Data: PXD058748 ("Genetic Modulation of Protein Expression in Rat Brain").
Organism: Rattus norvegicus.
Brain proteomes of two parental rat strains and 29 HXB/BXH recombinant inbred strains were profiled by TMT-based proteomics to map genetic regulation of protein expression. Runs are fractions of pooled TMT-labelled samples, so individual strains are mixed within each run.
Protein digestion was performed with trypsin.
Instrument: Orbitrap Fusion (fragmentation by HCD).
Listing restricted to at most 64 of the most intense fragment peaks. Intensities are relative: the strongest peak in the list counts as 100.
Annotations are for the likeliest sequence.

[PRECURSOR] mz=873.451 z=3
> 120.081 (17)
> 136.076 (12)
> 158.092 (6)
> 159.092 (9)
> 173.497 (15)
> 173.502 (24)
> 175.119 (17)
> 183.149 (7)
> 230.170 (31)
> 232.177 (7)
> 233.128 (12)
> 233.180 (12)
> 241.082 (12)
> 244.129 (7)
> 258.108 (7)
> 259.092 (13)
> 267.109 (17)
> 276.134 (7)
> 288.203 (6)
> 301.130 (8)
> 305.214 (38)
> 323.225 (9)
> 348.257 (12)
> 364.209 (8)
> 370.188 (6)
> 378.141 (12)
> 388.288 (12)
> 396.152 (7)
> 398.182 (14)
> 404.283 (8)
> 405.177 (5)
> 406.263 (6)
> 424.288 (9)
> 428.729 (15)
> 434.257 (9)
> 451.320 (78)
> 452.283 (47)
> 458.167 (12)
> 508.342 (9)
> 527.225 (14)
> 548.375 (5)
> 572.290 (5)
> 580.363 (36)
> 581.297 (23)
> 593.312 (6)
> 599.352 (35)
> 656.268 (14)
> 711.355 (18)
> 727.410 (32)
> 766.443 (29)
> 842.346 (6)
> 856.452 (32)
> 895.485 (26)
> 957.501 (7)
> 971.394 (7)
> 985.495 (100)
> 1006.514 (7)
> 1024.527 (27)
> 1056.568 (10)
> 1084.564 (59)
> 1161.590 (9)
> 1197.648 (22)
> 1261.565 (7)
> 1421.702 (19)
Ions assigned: y1 (451.32); y2 (580.36); y3 (766.44); y4 (895.49); y5 (1024.53); y6 (1161.59); y6²⁺ (581.30); y8 (1421.70); y8²⁺ (711.36); b1 (452.28); b2 (599.35); b3 (727.41); b4 (856.45); b5 (985.50); b6 (1084.56); b7 (1197.65); y5-H2O (1006.51); y6-H2O²⁺ (572.29); a1 (424.29); a5 (957.50); a6 (1056.57); internal EE-H2O (241.08); internal QE (258.11); internal EE (259.09); internal HE (267.11); internal FQ (276.13); internal YH (301.13); internal HEE-H2O (378.14); internal HEE (396.15); internal PYH (398.18); internal FQE (405.18); internal PYHE (527.23); internal PYHEE (656.27); internal PYHEEW (842.35); imm. F (120.08); imm. Y (136.08); imm. W (159.09); tag ion (305.21)
Candidate: (+304.21)-FFQEEVIPYHEEWEK(+304.21) [99%]
Modifications: a TMTpro tag on the N-terminus and a TMTpro tag on K15
Matched intensity: 75%
Bond coverage: 13 of 14
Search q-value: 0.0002
Protein: Long-chain specific acyl-CoA dehydrogenase, mitochondrial (Acadl, P15650)
Location: 67-81
Protein's organism: Rattus norvegicus